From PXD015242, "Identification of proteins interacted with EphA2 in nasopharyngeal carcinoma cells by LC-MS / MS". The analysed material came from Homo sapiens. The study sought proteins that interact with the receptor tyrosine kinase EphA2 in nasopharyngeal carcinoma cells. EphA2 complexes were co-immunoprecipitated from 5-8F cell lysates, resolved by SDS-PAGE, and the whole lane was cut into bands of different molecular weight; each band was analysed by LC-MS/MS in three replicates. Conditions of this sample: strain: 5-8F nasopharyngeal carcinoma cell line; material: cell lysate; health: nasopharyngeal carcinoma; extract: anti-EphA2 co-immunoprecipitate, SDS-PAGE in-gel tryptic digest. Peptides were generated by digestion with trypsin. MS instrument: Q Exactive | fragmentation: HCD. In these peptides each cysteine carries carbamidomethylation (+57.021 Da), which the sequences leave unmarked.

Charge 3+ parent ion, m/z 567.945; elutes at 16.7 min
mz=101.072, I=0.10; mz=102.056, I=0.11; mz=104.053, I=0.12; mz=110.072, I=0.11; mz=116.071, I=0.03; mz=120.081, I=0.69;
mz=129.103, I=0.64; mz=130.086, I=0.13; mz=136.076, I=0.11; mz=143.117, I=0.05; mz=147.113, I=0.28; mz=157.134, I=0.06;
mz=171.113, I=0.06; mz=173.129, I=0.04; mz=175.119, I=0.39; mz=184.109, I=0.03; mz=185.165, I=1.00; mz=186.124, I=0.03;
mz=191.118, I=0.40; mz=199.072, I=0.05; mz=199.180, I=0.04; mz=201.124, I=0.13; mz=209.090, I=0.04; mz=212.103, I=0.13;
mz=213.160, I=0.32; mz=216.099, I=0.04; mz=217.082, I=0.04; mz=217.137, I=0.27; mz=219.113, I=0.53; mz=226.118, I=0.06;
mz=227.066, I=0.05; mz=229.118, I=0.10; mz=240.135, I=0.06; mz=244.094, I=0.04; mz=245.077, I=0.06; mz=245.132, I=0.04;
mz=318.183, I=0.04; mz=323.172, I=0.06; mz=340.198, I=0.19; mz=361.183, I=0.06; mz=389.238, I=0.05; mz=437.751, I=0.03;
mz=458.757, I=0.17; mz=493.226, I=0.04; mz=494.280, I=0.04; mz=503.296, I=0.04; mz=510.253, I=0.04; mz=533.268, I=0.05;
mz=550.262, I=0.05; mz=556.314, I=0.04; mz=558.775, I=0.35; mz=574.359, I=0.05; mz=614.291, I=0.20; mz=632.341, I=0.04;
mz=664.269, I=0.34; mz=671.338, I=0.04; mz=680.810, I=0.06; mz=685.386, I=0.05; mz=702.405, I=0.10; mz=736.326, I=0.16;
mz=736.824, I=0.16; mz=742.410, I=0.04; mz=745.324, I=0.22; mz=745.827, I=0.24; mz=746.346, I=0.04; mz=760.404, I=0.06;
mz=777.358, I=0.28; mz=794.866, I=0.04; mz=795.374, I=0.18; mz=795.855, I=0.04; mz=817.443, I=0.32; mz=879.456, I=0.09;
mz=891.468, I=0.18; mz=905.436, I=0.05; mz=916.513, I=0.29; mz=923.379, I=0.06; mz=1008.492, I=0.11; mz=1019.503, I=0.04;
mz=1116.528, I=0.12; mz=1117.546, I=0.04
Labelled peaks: y(1) +R = 175.119, y(3) +AD = 361.183, y(5) +CE(me) = 664.269, y(6) +I = 777.358, y(7) +K = 905.436, y(8) +N = 1019.503, y(8)++ = 510.253, y(9) +P = 1116.528, y(9)++ = 558.775, y(11)++ +DE = 680.810, y(12)++ +E = 745.324, y(13)++ +V = 794.866, b(2) +IV = 213.160, y(9)-NH3++ = 550.262, y(10)-H2O++ = 614.291, y(12)-H2O++ = 736.326, y(12)-NH3++ = 736.824, a(2) = 185.165, int. PNK = 340.198, imm(E) = 102.056, y(12)++ M+1 = 745.827
ID: IVEDEPNKICE(me)ADR, probability 0.90
Molecular formula: C70H116N20O27S; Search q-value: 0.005; Protein: Exportin-2 (CSE1L, P55060); Location: 76-89; Protein's organism: Homo sapiens; Residues the ladder does not order: D4-E5, C10-E11, A12-D13